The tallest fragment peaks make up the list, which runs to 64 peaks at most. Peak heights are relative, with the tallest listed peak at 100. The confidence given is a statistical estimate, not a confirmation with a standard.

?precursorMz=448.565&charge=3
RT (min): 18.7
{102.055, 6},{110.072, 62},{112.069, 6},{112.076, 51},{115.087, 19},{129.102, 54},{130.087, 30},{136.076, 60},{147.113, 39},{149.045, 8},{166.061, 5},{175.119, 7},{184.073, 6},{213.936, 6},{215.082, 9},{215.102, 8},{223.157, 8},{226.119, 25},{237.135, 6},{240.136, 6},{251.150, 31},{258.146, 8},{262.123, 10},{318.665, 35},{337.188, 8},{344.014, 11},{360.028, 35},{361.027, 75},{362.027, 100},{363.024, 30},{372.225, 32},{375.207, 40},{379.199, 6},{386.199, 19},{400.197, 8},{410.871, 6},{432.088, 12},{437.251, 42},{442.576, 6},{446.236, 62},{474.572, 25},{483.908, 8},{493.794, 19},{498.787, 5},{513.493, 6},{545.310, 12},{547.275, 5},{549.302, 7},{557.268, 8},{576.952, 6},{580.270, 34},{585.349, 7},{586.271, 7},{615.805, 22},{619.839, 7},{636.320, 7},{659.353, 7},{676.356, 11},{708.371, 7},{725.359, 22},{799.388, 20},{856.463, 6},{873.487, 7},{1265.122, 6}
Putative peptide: LHRNDYVAAER (prob. 99%)
Modifications: none; Formula: C57H90N20O18; Theoretical neutral mass: 1342.6742 Da; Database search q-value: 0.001; Species: Mus musculus; Precursor neutral mass: 1342.673 Da; Specificity: one end was not made by the enzyme; Stretches of unproven order: R3-D5, A8-E10
Matched peaks:
* 175.119 = y1
* 446.236 = y4
* 545.310 = y5
* 708.371 = y6
* 547.275 = y9(2+)
* 615.805 = y10(2+)
* 410.871 = y10(3+)
* 251.150 = b2
* 636.320 = b5
* 318.665 = b5(2+)
* 799.388 = b6
* 400.197 = b6(2+)
* 223.157 = a2
* 102.055 = immonium E
* 110.072 = immonium H
* 136.076 = immonium Y

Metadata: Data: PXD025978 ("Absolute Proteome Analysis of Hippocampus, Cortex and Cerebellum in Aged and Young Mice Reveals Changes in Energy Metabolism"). The sample was sourced from Mus musculus. Conditions of this sample: strain: C57BL/10J; extract: SDS lysate, MED FASP LysC and trypsin digest. Enzyme: trypsin. Measured on Q Exactive HF (HCD).